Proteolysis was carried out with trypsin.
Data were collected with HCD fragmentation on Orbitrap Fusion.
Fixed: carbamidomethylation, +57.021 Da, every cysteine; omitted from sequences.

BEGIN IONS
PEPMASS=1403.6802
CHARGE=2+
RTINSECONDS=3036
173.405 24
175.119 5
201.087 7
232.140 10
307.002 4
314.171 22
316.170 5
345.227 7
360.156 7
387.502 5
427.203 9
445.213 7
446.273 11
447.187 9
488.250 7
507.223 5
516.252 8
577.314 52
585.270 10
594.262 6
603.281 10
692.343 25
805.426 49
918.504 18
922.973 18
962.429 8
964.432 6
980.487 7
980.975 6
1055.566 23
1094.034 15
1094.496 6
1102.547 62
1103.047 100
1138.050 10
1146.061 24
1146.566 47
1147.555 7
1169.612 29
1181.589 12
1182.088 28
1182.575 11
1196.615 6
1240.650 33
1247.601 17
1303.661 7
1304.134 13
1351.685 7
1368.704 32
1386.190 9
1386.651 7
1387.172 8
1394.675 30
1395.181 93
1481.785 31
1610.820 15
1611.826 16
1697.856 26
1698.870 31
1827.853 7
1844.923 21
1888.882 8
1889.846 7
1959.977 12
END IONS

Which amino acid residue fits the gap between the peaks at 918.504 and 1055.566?
The gap is 137.062, which matches histidine (H), residue mass 137.059.

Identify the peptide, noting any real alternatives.
#1 EALMASPFDFSELQANHILDMTLGR [confident, 99%]

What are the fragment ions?
1103.047 [y19 2+ M+1] | 1395.181 [precursor-NH3 2+] | 1102.547 [y19 2+] | 577.314 [y5] | 805.426 [y7] | 1146.566 [y20 2+ M+1] | 1240.650 [y11] | 1368.704 [y12] | 1698.870 [y15 M+1] | 1481.785 [y13] | 1394.675 [precursor-H2O 2+] | 1169.612 [y10] | 1182.088 [y21 2+ M+1] | 1697.856 [y15] | 692.343 [y6] | 1146.061 [y20 2+] | 1055.566 [y9] | 314.171 [b3] | 1844.923 [y16] | 918.504 [y8] | 922.973 [y16 2+] | 1611.826 [y14 M+1] | 1094.034 [y19-NH3 2+] | 1610.820 [y14] | 1959.977 [y17] | 1181.589 [y21 2+] | 446.273 [y4] | 232.140 [y2] | 585.270 [b6-H2O] | 603.281 [b6] | 427.203 [b4-H2O] | 447.187 [internal SPFD] | 516.252 [b5] | 962.429 [b9] | 345.227 [y3] | 201.087 [b2] | 360.156 [internal PFD] | 980.487 [y17 2+] | 1351.685 [y12-NH3] | 445.213 [b4] | 507.223 [internal PFDF] | 316.170 [internal ALM] | 175.119 [y1]

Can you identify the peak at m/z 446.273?
The peak at m/z 446.273 is assigned to y4, which represents the last 4 residues (TLGR), charge 1+.

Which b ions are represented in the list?
b2, b3, b4, b5, b6 and b9.

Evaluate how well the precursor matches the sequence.
Referenced to the computed m/z of 1403.6806, the error is -0.3 ppm.